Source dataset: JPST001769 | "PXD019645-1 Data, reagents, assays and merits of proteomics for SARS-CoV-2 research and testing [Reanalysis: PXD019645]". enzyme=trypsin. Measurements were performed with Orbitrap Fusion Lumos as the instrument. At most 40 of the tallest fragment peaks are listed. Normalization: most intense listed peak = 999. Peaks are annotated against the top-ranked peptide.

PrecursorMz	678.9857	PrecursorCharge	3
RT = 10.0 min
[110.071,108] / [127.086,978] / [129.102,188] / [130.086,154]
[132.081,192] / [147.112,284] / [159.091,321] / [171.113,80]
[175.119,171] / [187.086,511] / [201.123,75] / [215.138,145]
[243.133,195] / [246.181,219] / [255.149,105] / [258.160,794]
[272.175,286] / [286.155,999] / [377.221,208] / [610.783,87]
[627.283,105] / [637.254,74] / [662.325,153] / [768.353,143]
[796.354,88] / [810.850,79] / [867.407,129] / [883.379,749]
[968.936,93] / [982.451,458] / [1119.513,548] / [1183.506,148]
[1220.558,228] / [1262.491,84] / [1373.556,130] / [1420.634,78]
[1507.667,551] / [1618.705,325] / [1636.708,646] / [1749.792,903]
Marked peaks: y_1+ = 147.11; y_2+ = 246.18; y_3+ = 377.22; y_6+ = 796.35; y_7+ = 883.38; y_8+ = 982.45; y_9+ = 1119.51; y_10+ = 1220.56; y_10++ = 610.78; y_12+ = 1420.63; y_13+ = 1507.67; y_14+ = 1636.71; y_15+ = 1749.79; b_2+ = 286.16; y_1-H2O+ = 129.10; y_1-NH3+ = 130.09; y_14-H2O+ = 1618.71; a_2+ = 258.16; internal IE-CO = 215.14; internal IE = 243.13; imm. H = 110.07; imm. W = 159.09
Best match: VWIESAETHVSC[Carbamidomethyl]C[Carbamidomethyl]VMVK
Match confidence: 0.99
Modified residues: carbamidomethylation on C12 and carbamidomethylation on C13
Formula: C87H139N23O27S3
Explained intensity: 70%
Backbone bonds with an ion: 12 of 16
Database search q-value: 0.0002
Residues the ladder does not order: V1-W2, A6-E7, C12-V14